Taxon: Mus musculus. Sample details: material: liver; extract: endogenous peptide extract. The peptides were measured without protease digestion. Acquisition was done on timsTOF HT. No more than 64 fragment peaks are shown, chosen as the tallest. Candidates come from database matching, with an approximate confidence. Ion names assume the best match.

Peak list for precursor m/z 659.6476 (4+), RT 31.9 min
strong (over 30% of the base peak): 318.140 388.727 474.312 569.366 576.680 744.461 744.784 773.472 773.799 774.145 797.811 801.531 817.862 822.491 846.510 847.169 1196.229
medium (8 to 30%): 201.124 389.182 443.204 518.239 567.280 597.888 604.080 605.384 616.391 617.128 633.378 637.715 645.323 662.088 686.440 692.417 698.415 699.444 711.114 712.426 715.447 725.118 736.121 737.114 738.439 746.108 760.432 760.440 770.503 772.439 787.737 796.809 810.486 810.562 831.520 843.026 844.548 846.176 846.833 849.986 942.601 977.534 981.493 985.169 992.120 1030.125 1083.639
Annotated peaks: y5 = 569.366; y8(2+) +HLK = 474.312; y15(2+) = 843.026; y17(2+) +AK = 942.601; y18(2+) +V = 992.120; y20(3+) +TF = 744.461; y21(3+) +S = 773.472; y22(3+) +F = 822.491; y23(3+) +A = 846.176; y21(3+)+i = 773.799
Peptide call: VAFSTFVAKPVGKEKVHLKPVLLQ 90%
Molecular formula: C126H207N31O30; Theoretical neutral mass: 2634.5625 Da; Intensity explained: 21%; Source protein: Acetyl-coenzyme A thioesterase (Acot12, Q9DBK0); Measured neutral mass: 2634.561 Da; Order not shown by the fragments: T5-F6, A8-K9, P10-V16, H17-K19, P20-Q24